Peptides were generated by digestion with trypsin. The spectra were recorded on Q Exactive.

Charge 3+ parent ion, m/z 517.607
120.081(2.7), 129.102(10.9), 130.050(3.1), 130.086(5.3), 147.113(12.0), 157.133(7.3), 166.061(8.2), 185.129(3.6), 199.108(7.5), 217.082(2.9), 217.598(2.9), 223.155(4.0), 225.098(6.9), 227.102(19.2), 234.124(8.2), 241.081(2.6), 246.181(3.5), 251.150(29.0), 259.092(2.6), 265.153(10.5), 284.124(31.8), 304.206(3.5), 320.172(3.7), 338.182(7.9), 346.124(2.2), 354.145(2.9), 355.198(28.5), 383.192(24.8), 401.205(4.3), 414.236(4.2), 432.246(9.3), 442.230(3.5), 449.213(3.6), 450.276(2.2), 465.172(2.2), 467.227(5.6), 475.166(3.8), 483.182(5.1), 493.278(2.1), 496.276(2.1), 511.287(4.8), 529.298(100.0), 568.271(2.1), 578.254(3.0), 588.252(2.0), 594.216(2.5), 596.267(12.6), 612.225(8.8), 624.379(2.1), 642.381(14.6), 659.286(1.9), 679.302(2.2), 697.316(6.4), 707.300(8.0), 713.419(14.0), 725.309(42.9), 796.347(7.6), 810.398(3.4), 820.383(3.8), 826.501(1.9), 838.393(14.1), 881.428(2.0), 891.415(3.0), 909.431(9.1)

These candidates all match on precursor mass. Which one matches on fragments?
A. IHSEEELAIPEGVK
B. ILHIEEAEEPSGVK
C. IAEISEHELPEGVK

A; IHSEEELAIPEGVK.

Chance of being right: 99%
Fragment annotation:
129.102: y_1-H2O
130.086: y_1-NH3
147.113: y_1
157.133: internal-LA-CO
185.129: internal-LA
199.108: internal-PE-CO
217.082: internal-SE
223.155: a_2
225.098: internal-HS
227.102: internal-PE
241.081: internal-EE-H2O
246.181: y_2
251.150: b_2
259.092: internal-EE
265.153: y_5²⁺
284.124: internal-PEG
320.172: b_3-H2O
338.182: b_3
346.124: internal-SEE
383.192: internal-PEGV
414.236: y_4-H2O
432.246: y_4
449.213: b_4-H2O
467.227: b_4
475.166: internal-SEEE
483.182: internal-HSEE
511.287: y_5-H2O
529.298: y_5
568.271: a_5
578.254: b_5-H2O
596.267: b_5
642.381: y_6
697.316: a_6
707.300: b_6-H2O
713.419: y_7
725.309: b_6
810.398: a_7
820.383: b_7-H2O
826.501: y_8
838.393: b_7
891.415: b_8-H2O
909.431: b_8